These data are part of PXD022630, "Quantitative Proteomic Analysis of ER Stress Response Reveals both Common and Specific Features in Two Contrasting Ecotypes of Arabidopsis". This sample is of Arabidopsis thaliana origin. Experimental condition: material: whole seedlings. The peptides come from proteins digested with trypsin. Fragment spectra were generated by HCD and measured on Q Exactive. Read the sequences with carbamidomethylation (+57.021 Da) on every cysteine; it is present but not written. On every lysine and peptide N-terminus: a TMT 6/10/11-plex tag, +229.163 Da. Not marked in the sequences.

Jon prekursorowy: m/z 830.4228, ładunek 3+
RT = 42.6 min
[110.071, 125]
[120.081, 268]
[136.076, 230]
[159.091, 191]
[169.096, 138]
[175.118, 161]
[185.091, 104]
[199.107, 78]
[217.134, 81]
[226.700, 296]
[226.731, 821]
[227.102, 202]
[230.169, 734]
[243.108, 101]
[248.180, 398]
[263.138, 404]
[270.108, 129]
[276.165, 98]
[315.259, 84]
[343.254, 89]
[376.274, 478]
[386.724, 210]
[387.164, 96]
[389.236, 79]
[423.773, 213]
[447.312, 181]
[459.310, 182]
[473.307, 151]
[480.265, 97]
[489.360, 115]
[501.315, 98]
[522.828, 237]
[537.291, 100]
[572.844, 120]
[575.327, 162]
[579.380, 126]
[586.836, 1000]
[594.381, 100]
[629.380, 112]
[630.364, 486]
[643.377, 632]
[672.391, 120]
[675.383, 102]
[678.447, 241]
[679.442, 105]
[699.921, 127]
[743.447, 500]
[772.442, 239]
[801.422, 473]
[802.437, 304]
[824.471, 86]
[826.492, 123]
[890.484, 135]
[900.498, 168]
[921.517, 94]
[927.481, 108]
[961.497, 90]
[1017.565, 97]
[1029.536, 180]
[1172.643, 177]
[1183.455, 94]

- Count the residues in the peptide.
  The peptide is 19 residues long.

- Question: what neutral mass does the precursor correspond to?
  2488.247 Da. Working: subtract the proton mass 1.00728 from the m/z, then multiply by 3.

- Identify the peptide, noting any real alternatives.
  1. SLAELM(ox)QEANQEVPEWLTR 99%

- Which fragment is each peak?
  immonium W 159.091; y(1) 175.118; cleaved tag 230.169; y(2) 276.165; y(4) 575.327; b(4) 630.364; b(5) 743.447; y(6) 801.422; y(6) iso1 802.437; b(6)-CH4SO 826.492; b(6) 890.484; y(7) 900.498; y(8) 1029.536

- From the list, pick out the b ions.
  b4, b5 and b6.